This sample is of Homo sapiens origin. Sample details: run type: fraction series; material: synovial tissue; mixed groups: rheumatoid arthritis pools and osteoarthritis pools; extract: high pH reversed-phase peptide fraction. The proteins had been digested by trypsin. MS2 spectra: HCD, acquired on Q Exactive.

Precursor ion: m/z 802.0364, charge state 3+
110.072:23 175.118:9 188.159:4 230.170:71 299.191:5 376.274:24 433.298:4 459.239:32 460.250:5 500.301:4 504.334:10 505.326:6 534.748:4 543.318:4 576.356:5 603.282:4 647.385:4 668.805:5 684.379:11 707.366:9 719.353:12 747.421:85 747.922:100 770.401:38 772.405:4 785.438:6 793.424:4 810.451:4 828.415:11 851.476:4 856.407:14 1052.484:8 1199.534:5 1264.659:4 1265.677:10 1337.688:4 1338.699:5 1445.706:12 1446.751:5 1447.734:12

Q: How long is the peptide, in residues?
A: The peptide has 16 residues.

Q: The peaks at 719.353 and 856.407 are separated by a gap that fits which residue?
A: The two peaks differ by 137.054; this matches histidine (H), residue mass 137.059.

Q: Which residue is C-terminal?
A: Lysine, written K.

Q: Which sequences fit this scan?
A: [+229.1629]-NDPYHPDHFNC[+57.0215]ANC[+57.0215]GK[+229.1629]
Posterior probability: 0.99

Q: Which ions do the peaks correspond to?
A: y1 (376.274) | y2 (433.298) | y4 (707.366) | y7 (1052.484) | y8 (1199.534) | y9++ (668.805) | b2 (459.239) | b4 (719.353) | b5 (856.407) | b7++ (534.748) | b8++ (603.282) | a5 (828.415) | H immonium (110.072) | tag ion (230.170)

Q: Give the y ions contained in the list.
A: y1, y2, y4, y7, y8 and y9.

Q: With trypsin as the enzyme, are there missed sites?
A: No, none.